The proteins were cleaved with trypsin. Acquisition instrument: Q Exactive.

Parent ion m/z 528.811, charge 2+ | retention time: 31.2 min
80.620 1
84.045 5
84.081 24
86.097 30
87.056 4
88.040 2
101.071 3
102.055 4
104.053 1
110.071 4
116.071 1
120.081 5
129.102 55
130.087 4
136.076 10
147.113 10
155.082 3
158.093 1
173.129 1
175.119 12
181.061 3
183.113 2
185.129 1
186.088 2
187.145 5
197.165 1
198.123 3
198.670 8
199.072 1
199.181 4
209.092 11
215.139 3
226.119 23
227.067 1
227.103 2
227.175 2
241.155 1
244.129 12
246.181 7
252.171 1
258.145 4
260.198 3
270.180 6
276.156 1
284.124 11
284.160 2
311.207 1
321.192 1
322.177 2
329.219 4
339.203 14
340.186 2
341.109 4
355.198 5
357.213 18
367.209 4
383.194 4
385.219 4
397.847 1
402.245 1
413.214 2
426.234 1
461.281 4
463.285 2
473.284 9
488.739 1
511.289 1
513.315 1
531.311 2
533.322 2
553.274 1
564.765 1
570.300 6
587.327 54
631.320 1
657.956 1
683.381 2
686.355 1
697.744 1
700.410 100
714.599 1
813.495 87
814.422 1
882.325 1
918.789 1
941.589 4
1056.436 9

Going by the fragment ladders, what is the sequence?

The 2+ precursor at m/z 528.811 corresponds to a neutral mass of 1055.607 Da.

We read the y series from the C-terminus, starting from water plus a proton (19.018):
y1 175.119: +156.101 = R
y3 402.245: +227.126 = tentatively A + R, or L/I + N, or Q + V, order unknown
y4 473.284: +71.039 = A
y5 587.327: +114.043 = N
y6 700.410: +113.083 = L/I
y7 813.495: +113.085 = L/I
y8 941.589: +128.094 = K
Final y -> MH+: 115.03 = D

We read the b series from the N-terminus, starting from a proton (1.007):
b2 244.129: +243.122 = tentatively D + K, or R + S, order unknown
b3 357.213: +113.084 = L/I

Sequence with mass gaps: DKLLNA<227.126>R. L is written for L/I.

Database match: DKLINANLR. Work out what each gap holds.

The gap of 227.126 is NL, calculated 227.127.
Whole peptide: calculated 1055.609 Da, measured 1055.607.

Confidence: 99%
Peak assignments: 84.08 [immonium K-NH3], 86.10 [immonium L/I], 87.06 [immonium N], 88.04 [a1], 158.09 [y1-NH3], 175.12 [y1], 186.09 [NA internal], 199.18 [LI-CO internal], 226.12 [b2-H2O], 227.10 [b2-NH3], 227.18 [LI internal], 244.13 [b2], 284.16 [b5-NH3(2+)], 329.22 [a3], 339.20 [b3-H2O], 340.19 [b3-NH3], 357.21 [b3], 402.25 [y3], 413.21 [INAN internal], 473.28 [y4], 570.30 [y5-NH3], 587.33 [y5], 683.38 [y6-NH3], 700.41 [y6], 813.50 [y7], 941.59 [y8]